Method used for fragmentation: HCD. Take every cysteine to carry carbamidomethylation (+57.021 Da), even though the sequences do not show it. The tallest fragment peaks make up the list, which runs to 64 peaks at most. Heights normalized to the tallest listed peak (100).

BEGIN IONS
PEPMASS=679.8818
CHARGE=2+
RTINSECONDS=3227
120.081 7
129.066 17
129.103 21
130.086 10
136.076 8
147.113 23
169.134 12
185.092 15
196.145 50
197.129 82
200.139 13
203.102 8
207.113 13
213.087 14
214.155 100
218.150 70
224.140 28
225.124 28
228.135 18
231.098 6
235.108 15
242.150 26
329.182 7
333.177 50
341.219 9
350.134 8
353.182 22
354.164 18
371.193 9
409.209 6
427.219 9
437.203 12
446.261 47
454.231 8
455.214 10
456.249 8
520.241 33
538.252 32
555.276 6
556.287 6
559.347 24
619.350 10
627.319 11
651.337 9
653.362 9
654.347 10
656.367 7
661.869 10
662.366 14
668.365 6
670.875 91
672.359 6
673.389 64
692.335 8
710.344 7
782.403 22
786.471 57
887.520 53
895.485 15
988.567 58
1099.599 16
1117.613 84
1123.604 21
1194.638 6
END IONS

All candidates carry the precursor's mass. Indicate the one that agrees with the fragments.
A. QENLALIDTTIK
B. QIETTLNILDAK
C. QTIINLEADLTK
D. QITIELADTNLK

B. Matched b and y ions per candidate: 1 for A, 12 for B, 1 for C and 3 for D.

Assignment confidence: firm, 99%
Interpreted peaks:
| m/z | ion |
|---|---|
| 129.10 | y1-H2O |
| 130.09 | y1-NH3 |
| 147.11 | y1 |
| 185.09 | internal TT-H2O |
| 200.14 | y2-H2O |
| 203.10 | internal TT |
| 213.09 | internal ET-H2O |
| 214.16 | a2 |
| 218.15 | y2 |
| 224.14 | b2-H2O |
| 225.12 | b2-NH3 |
| 228.14 | internal LN |
| 231.10 | internal ET |
| 242.15 | b2 |
| 329.18 | internal TLN |
| 333.18 | y3 |
| 341.22 | internal LNI |
| 353.18 | b3-H2O |
| 354.16 | b3-NH3 |
| 371.19 | b3 |
| 446.26 | y4 |
| 454.23 | b4-H2O |
| 455.21 | b4-NH3 |
| 456.25 | internal NILD |
| 555.28 | b5-H2O |
| 559.35 | y5 |
| 656.37 | y6-NH3 |
| 668.37 | b6-H2O |
| 670.88 | prec-H2O 2+ |
| 673.39 | y6 |
| 782.40 | b7-H2O |
| 786.47 | y7 |
| 887.52 | y8 |
| 895.49 | b8-H2O |
| 988.57 | y9 |
| 1099.60 | y10-H2O |
| 1117.61 | y10 |
| 1123.60 | b10-H2O |
| 1194.64 | b11-H2O |